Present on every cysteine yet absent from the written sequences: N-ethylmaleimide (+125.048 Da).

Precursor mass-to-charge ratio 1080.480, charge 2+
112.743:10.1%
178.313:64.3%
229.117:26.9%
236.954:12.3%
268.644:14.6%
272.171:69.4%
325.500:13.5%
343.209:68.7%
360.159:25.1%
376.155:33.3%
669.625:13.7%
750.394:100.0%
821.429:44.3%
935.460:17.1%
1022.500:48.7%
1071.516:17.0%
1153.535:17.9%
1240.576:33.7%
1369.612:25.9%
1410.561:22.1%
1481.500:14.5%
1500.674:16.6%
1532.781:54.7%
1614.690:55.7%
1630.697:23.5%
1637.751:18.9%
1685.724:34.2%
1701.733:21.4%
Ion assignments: 272.171 = y2; 343.209 = y3; 750.394 = y6; 821.429 = y7; 935.460 = y8; 1022.500 = y9; 1153.535 = y10; 1240.576 = y11; 1369.612 = y12; 1500.674 = y13; 1614.690 = y15; 1685.724 = y16; 229.117 = b2; 376.155 = b3; 1410.561 = b14
Potential peptides:
- DLM(+15.99)VAGGMESMSNAPFYAPR (confidence 70%)
- DLMVAGGM(+15.99)ESMSNAPFYAPR (confidence 25%)
The doubt is over which residue is modified.

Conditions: The study's record names Yarrowia lipolytica and Rhodotorula toruloides. The sample: strain: IFO0880; material: cells; method: label-free data-dependent acquisition, Orbitrap Fusion Lumos. Cleaved with trypsin. Fragmentation was done with HCD.